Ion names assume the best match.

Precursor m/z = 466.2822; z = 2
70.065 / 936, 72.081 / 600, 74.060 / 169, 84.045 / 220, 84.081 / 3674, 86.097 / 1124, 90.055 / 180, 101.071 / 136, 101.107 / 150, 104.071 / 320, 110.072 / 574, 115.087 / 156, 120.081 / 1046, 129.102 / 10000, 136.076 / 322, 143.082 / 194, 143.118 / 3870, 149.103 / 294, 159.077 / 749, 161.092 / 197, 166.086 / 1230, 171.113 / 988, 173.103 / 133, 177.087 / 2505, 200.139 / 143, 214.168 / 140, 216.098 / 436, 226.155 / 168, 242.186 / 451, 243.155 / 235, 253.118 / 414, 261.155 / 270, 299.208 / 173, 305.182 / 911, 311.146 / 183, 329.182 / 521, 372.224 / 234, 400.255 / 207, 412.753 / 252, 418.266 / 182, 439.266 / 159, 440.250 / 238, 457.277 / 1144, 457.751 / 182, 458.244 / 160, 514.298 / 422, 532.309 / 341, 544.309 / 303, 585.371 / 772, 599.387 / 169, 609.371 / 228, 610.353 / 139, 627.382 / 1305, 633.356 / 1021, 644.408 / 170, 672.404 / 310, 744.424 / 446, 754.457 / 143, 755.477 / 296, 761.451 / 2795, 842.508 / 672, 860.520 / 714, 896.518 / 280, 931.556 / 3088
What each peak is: 90.055 = y1, 177.087 = y2, 305.182 = y3, 418.266 = y4, 532.309 = y5, 633.356 = y6, 761.451 = y7, 171.113 = b2, 299.208 = b3, 400.255 = b4, 514.298 = b5, 627.382 = b6, 755.477 = b7, 842.508 = b8, 159.077 = y2-H2O, 744.424 = y7-NH3, 372.224 = y7-H2O++, 609.371 = b6-H2O, 610.353 = b6-NH3, 412.753 = b8-H2O++, 143.118 = a2, 599.387 = a6, 457.277 = parent-H2O++, 931.556 = parent, 216.098 = TN internal, 242.186 = IK internal, 329.182 = TNI internal, 74.060 = immonium T, 84.081 = immonium K-NH3, 86.097 = immonium L/I, 101.107 = immonium K
Match: GIKTNIKSA (0.99)
Calculated mass: 930.5498 Da
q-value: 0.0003
Protein: Mediator of RNA polymerase II transcription subunit 8 (MED8, Q96G25)
Measured neutral mass: 930.550 Da

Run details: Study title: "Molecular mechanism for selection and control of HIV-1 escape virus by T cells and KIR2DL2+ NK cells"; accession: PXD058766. Species in the dataset: Homo sapiens and Human immunodeficiency virus 1. Sample conditions: strain: CD4.221-C*12:02; material: B lymphoblastoid cells; treatment: HIV-1 NL4-3 PolV472A infection; genotype: virus Pol V472A mutant; time: 3 days post infection; extract: HLA class I peptides (W6/32 immunoprecipitation); fraction: even fraction pool. These peptides were analyzed without prior protease digestion. Which instrument? Q Exactive HF.